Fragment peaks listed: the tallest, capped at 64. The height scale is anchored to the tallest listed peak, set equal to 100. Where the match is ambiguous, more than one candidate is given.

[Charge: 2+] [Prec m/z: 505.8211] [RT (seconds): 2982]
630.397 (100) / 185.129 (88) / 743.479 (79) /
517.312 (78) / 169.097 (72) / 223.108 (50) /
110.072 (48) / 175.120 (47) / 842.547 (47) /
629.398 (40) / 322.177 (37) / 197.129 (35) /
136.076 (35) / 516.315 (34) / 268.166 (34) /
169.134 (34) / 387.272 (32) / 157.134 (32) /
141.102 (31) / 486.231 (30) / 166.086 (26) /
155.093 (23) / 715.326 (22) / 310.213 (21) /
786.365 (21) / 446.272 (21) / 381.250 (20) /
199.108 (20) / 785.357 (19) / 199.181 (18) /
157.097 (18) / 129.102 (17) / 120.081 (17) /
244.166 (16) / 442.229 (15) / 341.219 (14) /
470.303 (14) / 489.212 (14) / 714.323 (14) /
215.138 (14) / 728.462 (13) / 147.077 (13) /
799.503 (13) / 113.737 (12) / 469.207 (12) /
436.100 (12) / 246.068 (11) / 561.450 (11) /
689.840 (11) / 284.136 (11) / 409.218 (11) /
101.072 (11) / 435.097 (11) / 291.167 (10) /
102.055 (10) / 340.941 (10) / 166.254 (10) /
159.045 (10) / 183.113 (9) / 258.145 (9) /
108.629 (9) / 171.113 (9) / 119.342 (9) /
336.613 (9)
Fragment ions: {"175.120": "y1 +R", "446.272": "y4 +GLT", "517.312": "y5 +A", "630.397": "y6 +L", "743.479": "y7 +L", "842.547": "y8 +V", "470.303": "y9^2 +P", "169.097": "b2 +AP", "268.166": "b3 +V", "381.250": "b4 +L", "141.102": "a2", "310.213": "PVL internal"}
ID: APVLLAGLTR [0.99]
Mass error: -0.8 ppm
Protein: Probable methyltransferase (Rv1523, Q50584)
Organism: Mycobacterium tuberculosis
Apparently also in the isolation window: KGDNAPMAVIELVR, charge 3, m/z 504.94; its peaks: y3 387.272, b5 486.231, y4 516.315, y5 629.398, b7 714.323, b8 785.357, y7 799.503

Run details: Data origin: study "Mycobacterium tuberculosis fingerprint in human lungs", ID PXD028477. Species listed for the study: Homo sapiens and Mycobacterium tuberculosis H37Rv. Conditions of this sample: material: exhaled breath condensate; extract: total protein, trypsin digest. The proteins had been digested by trypsin. Run on Q Exactive HF-X.